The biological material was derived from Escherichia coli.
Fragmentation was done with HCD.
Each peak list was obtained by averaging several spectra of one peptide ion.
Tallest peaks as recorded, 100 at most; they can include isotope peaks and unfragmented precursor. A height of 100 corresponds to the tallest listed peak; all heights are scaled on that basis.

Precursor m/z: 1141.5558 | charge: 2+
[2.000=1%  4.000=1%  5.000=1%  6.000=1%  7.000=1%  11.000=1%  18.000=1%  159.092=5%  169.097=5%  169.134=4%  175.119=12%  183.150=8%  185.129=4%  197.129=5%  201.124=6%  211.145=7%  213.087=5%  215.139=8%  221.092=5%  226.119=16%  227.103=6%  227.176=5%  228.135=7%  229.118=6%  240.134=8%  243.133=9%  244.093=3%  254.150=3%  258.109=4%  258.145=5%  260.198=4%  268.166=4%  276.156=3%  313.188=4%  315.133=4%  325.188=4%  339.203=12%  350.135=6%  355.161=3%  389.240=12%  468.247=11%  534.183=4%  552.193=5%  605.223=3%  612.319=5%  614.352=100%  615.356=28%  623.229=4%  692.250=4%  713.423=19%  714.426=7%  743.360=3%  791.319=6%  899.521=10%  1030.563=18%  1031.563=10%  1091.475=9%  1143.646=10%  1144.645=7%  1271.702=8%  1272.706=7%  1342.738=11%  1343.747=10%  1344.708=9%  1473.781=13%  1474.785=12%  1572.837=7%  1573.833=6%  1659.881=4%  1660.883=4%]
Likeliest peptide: YGESDASVMAQIMSVVPQLEK (confidence 99%)
Molecular formula: C98H160N24O34S2; Source protein: L-Ala-D/L-Glu epimerase (ycjG, P51981); Residues whose order the peaks leave open: Y1-G2, S4-D5, S14-V15, P17-Q18, E20-K21
Explained peaks: 276.156 -> y2, 389.240 -> y3, 614.352 -> y5, 713.423 -> y6, 899.521 -> y8, 1030.563 -> y9, 1143.646 -> y10, 1271.702 -> y11, 1342.738 -> y12, 1473.781 -> y13, 1572.837 -> y14, 1659.881 -> y15, 221.092 -> b2, 350.135 -> b3, 552.193 -> b5, 623.229 -> b6, 258.145 -> y2-18, 534.183 -> b5-18, 605.223 -> b6-18, 692.250 -> b7-18, 791.319 -> b8-18, 169.134 -> int VP-28, 197.129 -> int VP, 215.139 -> int LE-28, 226.119 -> int PQ, 243.133 -> int LE, 313.188 -> int AQI, 325.188 -> int VPQ, 339.203 -> int PQL, 468.247 -> int PQLE, 615.356 -> y5 M+1, 714.426 -> y6 M+1, 1031.563 -> y9 M+1, 1144.645 -> y10 M+1, 1272.706 -> y11 M+1, 1343.747 -> y12 M+1, 1474.785 -> y13 M+1, 1573.833 -> y14 M+1, 1660.883 -> y15 M+1